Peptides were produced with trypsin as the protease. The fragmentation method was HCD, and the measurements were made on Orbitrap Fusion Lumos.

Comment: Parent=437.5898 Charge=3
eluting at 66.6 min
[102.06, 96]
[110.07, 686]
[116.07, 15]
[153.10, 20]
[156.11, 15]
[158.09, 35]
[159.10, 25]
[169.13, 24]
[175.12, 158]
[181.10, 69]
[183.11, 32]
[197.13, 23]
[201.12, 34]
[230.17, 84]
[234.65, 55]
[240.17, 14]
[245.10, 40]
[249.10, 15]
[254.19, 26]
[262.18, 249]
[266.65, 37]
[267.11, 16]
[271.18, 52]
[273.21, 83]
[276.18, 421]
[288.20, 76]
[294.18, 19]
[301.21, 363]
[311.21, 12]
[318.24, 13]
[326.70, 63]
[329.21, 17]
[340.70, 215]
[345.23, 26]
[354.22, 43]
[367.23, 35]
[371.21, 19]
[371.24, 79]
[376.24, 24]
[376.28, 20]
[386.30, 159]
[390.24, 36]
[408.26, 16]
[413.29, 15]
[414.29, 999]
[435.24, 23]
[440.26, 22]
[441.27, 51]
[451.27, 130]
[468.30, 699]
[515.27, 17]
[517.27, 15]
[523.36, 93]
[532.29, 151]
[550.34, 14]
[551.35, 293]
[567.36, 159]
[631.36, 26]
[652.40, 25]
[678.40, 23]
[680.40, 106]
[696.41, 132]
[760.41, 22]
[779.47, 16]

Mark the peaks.
102.06 (imm. E), 110.07 (imm. H), 158.09 (y1-NH3), 169.13 (internal VP-CO), 175.12 (y1), 197.13 (internal VP), 230.17 (tag ion), 234.65 (y4-CH4SO++), 245.10 (internal PM(ox)), 249.10 (internal HE-H2O), 266.65 (y4++), 267.11 (internal HE), 271.18 (y2-NH3), 273.21 (a1), 276.18 (b3++), 288.20 (y2), 301.21 (b1), 340.70 (b4++), 371.24 (y3-CH4SO), 386.30 (a2), 390.24 (b5++), 414.29 (b2), 435.24 (y3), 468.30 (y4-CH4SO), 515.27 (y4-NH3), 523.36 (a3), 532.29 (y4), 551.35 (b3), 567.36 (y5-CH4SO), 631.36 (y5), 652.40 (a4), 680.40 (b4), 696.41 (y6-CH4SO), 760.41 (y6), 779.47 (b5)

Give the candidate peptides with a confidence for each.
1. (tmt)-ALHEVPM(ox)IR, 99%

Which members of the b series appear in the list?
b1, b2, b3, b4 and b5.

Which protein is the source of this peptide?
2-hydroxyglutaryl-CoA dehydratase D-component (Dhaf_1100, B8FZT6), residues 337 to 345.